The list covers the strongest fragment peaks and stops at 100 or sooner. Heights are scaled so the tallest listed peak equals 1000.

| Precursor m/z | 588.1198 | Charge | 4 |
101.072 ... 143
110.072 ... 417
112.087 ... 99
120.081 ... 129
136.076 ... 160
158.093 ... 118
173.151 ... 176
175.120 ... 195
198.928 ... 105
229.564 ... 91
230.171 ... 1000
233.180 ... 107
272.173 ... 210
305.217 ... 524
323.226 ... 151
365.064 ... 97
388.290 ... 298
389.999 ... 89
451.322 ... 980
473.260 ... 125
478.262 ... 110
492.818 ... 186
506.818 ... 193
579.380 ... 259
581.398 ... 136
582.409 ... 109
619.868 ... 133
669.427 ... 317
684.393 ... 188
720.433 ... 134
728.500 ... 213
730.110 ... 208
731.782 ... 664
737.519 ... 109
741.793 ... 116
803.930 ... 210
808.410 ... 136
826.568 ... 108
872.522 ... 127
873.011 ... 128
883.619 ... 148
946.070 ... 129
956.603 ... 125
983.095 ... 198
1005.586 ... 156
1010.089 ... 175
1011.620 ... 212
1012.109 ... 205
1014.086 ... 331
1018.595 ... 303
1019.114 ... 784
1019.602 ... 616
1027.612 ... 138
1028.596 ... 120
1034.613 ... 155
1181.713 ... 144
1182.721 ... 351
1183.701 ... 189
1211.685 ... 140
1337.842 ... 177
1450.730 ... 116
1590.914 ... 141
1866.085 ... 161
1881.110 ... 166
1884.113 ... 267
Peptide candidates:
* (tmtpro)-K(tmtpro)SSTPEEVK(tmtpro)K(tmtpro)	99%
Formula: C80[13C]28H185N17[15N]8O30; Calculated mass: 2348.4421 Da; Precursor error: +3.4 ppm; Matched intensity: 20%; Backbone bonds with an ion: 6 of 9; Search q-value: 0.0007; From protein: Cofilin-1 (Cfl1, P18760); Protein positions: 22-31; Organism: Mus musculus; Measured neutral mass: 2348.450 Da
Identified fragments: 305.217 -> tag ion; 451.322 -> y1; 506.818 -> b4^2; 619.868 -> b6^2; 669.427 -> y6^2; 684.393 -> b7^2; 737.519 -> b1; 883.619 -> y2; 1337.842 -> y6; 1881.110 -> b9-H2O

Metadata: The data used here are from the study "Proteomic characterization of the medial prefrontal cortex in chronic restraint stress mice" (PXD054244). The sample was prepared from Mus musculus. Sample details: material: medial prefrontal cortex. Proteolytic enzyme: trypsin. Measurements were performed with Orbitrap Fusion Lumos as the instrument.